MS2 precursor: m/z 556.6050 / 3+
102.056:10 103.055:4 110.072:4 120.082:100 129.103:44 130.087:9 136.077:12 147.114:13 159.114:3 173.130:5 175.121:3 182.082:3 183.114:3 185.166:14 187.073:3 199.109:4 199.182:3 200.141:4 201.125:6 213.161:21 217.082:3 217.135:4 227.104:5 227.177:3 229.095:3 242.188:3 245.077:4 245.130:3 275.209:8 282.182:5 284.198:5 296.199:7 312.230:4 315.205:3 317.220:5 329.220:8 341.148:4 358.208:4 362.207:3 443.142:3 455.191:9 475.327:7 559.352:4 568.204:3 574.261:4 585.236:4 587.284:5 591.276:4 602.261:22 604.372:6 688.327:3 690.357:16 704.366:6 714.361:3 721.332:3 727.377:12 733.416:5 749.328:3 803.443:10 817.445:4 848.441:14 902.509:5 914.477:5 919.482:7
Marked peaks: y1 +K = 147.11; y2 +K = 275.21; y4 +SL = 475.33; y5 +E = 604.37; y6 +E = 733.42; y7 +D = 848.44; y8 +A = 919.48; b2 +FP = 245.13; b5 +ENN = 602.26; b6 +F = 749.33; y1-H2O = 129.10; y1-NH3 = 130.09; y6-H2O²⁺ = 358.21; b5-NH3 = 585.24; a2 = 217.14; a5 = 574.26; a6 = 721.33; int SLK = 329.22; int PEN = 341.15; int PENN = 455.19; imm(E) = 102.06; imm(F) = 120.08
Top candidate: FPENNFADEESLKK (0.99)
Error: +5.6 ppm; Share of listed intensity explained: 55%; Bonds covered: 9 of 13; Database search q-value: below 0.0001; Source protein: Type I HSP40 co-chaperone (YDJ1, A0A1D8PSQ3); Residues: 328-341; Observed mass: 1666.793 Da; Order taken from the database: F1-P2, E3-N5, S11-L12

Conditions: Material from Candida albicans was analysed. Conditions of this sample: material: isolated mitochondria; extract: FASP trypsin digest. Enzyme: trypsin. Measured on LTQ Orbitrap Elite (HCD).